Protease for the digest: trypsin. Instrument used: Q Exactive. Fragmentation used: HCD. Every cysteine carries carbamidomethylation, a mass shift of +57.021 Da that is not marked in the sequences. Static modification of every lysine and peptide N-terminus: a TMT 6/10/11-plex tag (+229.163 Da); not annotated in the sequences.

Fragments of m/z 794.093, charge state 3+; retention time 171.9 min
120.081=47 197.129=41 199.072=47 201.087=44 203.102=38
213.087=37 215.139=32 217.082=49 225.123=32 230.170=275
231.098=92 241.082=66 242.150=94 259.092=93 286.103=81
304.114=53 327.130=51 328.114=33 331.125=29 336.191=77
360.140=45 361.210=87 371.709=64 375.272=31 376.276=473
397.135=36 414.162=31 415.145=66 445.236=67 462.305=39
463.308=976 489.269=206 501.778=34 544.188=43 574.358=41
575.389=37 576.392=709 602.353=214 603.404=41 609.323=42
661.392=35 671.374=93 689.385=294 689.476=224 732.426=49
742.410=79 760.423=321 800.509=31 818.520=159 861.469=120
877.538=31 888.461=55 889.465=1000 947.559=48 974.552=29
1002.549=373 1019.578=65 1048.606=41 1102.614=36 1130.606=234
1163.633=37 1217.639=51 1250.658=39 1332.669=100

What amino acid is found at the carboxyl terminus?
It is lysine (K).

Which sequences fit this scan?
MQLSAELQSDTEEILSK
Assignment confidence: 99%

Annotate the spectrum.
mz,ion
199.072,internal DT-H2O
201.087,internal AE
203.102,internal TE-CO
213.087,internal TE-H2O
217.082,internal DT
230.170,cleaved tag
231.098,internal TE
241.082,internal EE-H2O
242.150,internal QL
259.092,internal EE
286.103,internal SDT-H2O
304.114,internal SDT
331.125,internal QSD
360.140,internal TEE
361.210,b1
376.276,y1
463.308,y2
489.269,b2
574.358,a3
576.392,y3
602.353,b3
661.392,a4
671.374,b4-H2O
689.385,b4
689.476,y4
732.426,a5
742.410,b5-H2O
760.423,b5
800.509,y5-H2O
818.520,y5
861.469,a6
889.465,b6
947.559,y6
974.552,a7
1002.549,b7
1048.606,y7
1102.614,a8
1130.606,b8
1163.633,y8
1217.639,b9
1250.658,y9
1332.669,b10

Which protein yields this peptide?
U5 small nuclear ribonucleoprotein 200 kDa helicase (SNRNP200, O75643), residues 1902 to 1918.

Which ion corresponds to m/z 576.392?
m/z: 576.392 | Ion: y3 | Description: the last 3 residues (LSK), charge 1+